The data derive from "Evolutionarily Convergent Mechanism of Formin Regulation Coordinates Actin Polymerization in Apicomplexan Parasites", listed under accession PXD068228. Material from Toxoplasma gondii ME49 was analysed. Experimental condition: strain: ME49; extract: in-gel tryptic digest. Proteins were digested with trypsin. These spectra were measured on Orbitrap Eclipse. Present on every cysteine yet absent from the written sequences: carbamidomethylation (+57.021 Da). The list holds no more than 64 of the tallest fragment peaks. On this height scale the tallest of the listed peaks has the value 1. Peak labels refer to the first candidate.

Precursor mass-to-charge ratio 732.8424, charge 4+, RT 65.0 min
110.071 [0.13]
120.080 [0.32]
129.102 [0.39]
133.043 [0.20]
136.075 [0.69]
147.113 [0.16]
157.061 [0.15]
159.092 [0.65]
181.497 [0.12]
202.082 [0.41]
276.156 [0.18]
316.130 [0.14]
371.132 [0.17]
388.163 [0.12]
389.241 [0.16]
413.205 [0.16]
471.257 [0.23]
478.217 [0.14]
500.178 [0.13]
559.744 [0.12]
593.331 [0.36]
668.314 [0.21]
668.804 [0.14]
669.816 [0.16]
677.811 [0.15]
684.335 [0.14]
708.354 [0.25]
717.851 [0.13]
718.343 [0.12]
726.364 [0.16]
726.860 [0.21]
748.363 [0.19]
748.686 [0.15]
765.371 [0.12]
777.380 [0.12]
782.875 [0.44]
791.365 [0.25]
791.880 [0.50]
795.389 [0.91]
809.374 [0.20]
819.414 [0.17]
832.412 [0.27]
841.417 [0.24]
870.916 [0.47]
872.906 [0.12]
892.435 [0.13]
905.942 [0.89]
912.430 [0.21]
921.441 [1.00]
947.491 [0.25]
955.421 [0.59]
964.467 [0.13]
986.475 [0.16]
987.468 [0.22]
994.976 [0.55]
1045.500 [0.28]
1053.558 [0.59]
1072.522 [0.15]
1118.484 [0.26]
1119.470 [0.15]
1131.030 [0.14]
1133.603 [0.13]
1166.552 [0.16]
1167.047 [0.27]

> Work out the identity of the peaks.
y1 +K (147.113), y2 +E (276.156), y3 +L (389.241), y5 +GF (593.331), y6 +D (708.354), y7 +S (795.389), y8 +C (955.421), y8^2 (478.217), y9 +Y (1118.484), y9^2 (559.744), b11^2 (684.335), b13^2 +AG (748.363), b14^2 +S (791.880), b15^2 +V (841.417), b16^2 +E (905.942), b17^2 +Y (987.468), y1-H2O (129.102), y7-H2O (777.380), b14-H2O^2 (782.875), b15-H2O^2 (832.412), imm(H) (110.071), imm(F) (120.080), imm(C(cam)) (133.043), imm(Y) (136.075)

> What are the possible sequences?
TKPNCFVVHHFAGSVEYCSDGFLEK (0.99)

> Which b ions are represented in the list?
b11, b13, b14, b15, b16 and b17.

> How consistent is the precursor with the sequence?
Calculation gives m/z 732.8415, hence an error of +1.2 ppm.

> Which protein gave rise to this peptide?
Myosin F (TGME49_278870, A0A125YRU2), residues 625 to 649.

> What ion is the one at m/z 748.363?
m/z 748.363 is due to b13^2, that is, the first 13 residues (TKPNCFVVHHFAG), charge 2+.